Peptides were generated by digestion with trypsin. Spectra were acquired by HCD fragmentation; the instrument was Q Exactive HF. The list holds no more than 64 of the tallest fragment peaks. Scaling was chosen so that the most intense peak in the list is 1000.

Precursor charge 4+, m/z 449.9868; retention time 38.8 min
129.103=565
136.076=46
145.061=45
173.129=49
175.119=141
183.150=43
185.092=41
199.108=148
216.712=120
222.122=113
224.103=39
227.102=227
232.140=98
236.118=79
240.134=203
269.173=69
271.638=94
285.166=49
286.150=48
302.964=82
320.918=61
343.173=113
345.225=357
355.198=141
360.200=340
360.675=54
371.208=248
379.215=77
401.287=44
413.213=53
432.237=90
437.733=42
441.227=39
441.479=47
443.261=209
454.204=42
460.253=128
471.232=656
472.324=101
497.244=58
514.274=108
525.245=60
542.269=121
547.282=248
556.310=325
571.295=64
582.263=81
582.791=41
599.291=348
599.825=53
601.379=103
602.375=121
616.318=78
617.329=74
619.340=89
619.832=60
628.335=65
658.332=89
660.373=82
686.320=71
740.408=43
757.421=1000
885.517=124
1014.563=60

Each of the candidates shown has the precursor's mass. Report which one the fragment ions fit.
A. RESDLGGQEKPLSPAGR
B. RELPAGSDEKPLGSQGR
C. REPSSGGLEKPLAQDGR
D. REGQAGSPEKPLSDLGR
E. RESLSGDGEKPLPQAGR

D, peptide REGQAGSPEKPLSDLGR. b and y ions with a match: 4 for A, 6 for B, 3 for C, 23 for D and 3 for E.

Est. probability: 99%
Labelled peaks: 145.06 internal GS | 175.12 y1 | 185.09 internal SP | 199.11 internal PE-CO | 227.10 internal PE | 232.14 y2 | 236.12 b4++ | 271.64 b5++ | 286.15 b2 | 343.17 b3 | 345.23 y3 | 355.20 internal PEK | 371.21 y10+++ | 379.22 y7++ | 443.26 y8++ | 454.20 b4-NH3 | 460.25 y4 | 471.23 b4 | 514.27 a5 | 525.25 b5-NH3 | 542.27 b5 | 547.28 y5 | 556.31 y10++ | 571.30 a6 | 582.26 b6-NH3 | 599.29 b6 | 599.83 y11++ | 628.34 y12++ | 660.37 y6 | 686.32 b7 | 757.42 y7 | 885.52 y8 | 1014.56 y9
Apparently also in the isolation window: RQFPSKEALIR, 3+, precursor 448.93. Ions: 285.17 b2 | 401.29 y3 | 432.24 b3 | 472.32 y4 | 616.32 b5